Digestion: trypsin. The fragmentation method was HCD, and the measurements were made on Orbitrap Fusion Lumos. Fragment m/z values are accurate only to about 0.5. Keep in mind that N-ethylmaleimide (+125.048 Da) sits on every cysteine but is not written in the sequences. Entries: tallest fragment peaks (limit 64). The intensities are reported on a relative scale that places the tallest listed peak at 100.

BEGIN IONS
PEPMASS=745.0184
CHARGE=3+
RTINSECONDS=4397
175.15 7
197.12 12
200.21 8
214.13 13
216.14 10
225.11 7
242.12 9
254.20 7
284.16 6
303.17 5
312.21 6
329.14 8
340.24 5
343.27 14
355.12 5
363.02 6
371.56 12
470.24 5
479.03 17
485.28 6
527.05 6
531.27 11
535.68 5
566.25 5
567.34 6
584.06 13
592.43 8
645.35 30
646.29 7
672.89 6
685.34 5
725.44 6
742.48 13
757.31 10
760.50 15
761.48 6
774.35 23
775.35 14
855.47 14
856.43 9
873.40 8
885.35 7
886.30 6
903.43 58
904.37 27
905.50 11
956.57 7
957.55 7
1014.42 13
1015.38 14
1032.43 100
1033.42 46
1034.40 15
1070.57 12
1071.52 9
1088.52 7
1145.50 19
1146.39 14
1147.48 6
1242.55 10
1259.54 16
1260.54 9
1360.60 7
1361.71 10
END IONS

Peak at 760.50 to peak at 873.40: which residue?
The difference is 112.90, which corresponds to leucine or isoleucine (L/I), residue mass 113.08.

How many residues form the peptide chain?
A total of 19 residues.

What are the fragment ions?
- 1032.43: y7
- 903.43: y6
- 1033.42: y7 iso1
- 645.35: y4
- 904.37: y6 iso1
- 774.35: y5
- 1145.50: y8
- 479.03: b10-H2O++
- 1259.54: y9
- 760.50: b8
- 855.47: b9-H2O
- 1146.39: y8 iso1
- 775.35: y5 iso1
- 1015.38: y7-NH3
- 742.48: b8-H2O
- 1014.42: y7-H2O
- 214.13: a2
- 1070.57: b11-H2O
- 531.27: y3
- 1242.55: y9-NH3
- 757.31: y5-NH3 or y12-NH3++
- 1071.52: b11-H2O iso1
- 856.43: b9-H2O iso1
- 242.12: b2
- 1260.54: y9 iso1
- 592.43: b12-H2O++
- 329.14: b3
- 873.40: b9
- 1088.52: b11
- 956.57: b10-H2O
- 646.29: y4 iso1
- 885.35: y6-H2O
- 175.15: y1
- 225.11: b2-NH3
- 1360.60: y10
- 485.28: b5-H2O
- 761.48: b8 iso1
- 312.21: b3-NH3
- 303.17: y2
- 685.34: b7-H2O

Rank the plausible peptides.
{"QLSSSVTGLTNIEEENCQR": "confident, 99%"}

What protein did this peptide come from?
Ras GTPase-activating-like protein IQGAP1 (IQGAP1, P46940, Homo sapiens), residues 478 to 496; number of other genes with the same peptide: 1.